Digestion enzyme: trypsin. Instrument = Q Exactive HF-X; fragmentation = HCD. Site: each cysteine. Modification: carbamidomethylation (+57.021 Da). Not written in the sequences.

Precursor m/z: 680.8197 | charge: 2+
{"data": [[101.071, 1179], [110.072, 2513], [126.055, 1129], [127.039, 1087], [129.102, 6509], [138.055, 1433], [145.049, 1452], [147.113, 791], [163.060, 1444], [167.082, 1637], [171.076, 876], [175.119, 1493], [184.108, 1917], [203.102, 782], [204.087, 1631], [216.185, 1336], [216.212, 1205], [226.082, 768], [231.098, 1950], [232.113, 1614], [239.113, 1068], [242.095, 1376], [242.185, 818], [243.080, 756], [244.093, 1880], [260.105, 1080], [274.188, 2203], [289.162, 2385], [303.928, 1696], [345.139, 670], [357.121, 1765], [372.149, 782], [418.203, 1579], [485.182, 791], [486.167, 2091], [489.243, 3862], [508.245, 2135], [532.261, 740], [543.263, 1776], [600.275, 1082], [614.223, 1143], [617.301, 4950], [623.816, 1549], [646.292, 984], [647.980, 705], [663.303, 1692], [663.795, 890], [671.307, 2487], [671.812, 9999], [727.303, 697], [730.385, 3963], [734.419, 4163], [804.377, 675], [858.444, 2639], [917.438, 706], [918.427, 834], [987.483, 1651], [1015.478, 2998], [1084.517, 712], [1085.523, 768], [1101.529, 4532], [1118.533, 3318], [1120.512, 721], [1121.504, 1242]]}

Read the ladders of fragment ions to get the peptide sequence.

With m/z 680.8197 and charge 2+, the precursor has a neutral mass of 1359.625 Da.

y ladder, starting at 19.018 for water plus a proton, read from the C-terminus:
y1 175.119: +156.101 = R
y2 289.162: +114.043 = N
y3 418.203: +129.041 = E
y4 489.243: +71.040 = A
y5 617.301: +128.058 = Q
y6 730.385: +113.084 = L/I
y7 858.444: +128.059 = Q
y8 987.483: +129.039 = E
y9 1101.529: +114.046 = N
MH+ exceeds the last y ion by 259.10, corresponding to a gap, perhaps C(+57.02) + V, or M + Q

From these steps alone: [259.10 Da]NEQLQAENR. L stands for leucine or isoleucine, which have the same mass.

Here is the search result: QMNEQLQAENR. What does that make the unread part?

259.10 Da is QM, whose residues add up to 259.099.
Total: 1359.620 Da calculated, 1359.625 Da from the precursor.

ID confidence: 0.99
Labelled peaks: {"a1+": 101.071, "y1+": 175.119, "int NE-H2O": 226.082, "a2+": 232.113, "b2-H2O+": 242.095, "b2-NH3+": 243.080, "int NE": 244.093, "b2+": 260.105, "y2+": 289.162, "b3-NH3+": 357.121, "int NEQ": 372.149, "y3+": 418.203, "b4-H2O+": 485.182, "b4-NH3+": 486.167, "y4+": 489.243, "y5-NH3+": 600.275, "b5-NH3+": 614.223, "y5+": 617.301, "p-H2O++": 671.812, "b6-NH3+": 727.303, "y6+": 730.385, "y7+": 858.444, "y8+": 987.483, "y9+": 1101.529}